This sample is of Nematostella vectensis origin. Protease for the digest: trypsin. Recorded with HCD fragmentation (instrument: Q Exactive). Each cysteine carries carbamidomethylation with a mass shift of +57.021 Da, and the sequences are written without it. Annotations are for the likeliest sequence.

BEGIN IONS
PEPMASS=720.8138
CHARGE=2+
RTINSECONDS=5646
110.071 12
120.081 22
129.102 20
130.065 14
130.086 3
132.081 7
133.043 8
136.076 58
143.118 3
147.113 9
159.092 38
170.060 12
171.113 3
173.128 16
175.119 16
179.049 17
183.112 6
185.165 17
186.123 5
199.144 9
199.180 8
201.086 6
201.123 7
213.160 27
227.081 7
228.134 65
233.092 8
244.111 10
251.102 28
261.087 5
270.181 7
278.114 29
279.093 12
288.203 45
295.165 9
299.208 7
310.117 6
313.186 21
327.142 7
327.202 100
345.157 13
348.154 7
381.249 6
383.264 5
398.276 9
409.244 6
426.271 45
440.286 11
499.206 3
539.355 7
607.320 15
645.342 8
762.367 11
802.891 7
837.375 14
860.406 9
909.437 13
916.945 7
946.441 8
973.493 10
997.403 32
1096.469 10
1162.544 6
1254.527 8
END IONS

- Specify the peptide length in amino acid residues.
  Length: 12 residues.

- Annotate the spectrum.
  175.119 [y1+ +R], 288.203 [y2+ +L], 607.320 [y5+ +GFD], 837.375 [y7+ +DD], 997.403 [y8+ +C], 499.206 [y8++], 1096.469 [y9+ +V], 244.111 [b2+ +WG], 345.157 [b3+ +T], 327.142 [b3-H2O+], 120.081 [imm(F)], 133.043 [imm(C(cam))], 159.092 [imm(W)]

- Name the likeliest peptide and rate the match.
  #1 WGTVCDDGFDLR [very strong]

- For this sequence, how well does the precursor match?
  Compared with the calculated m/z (720.8143), the error amounts to -0.6 ppm.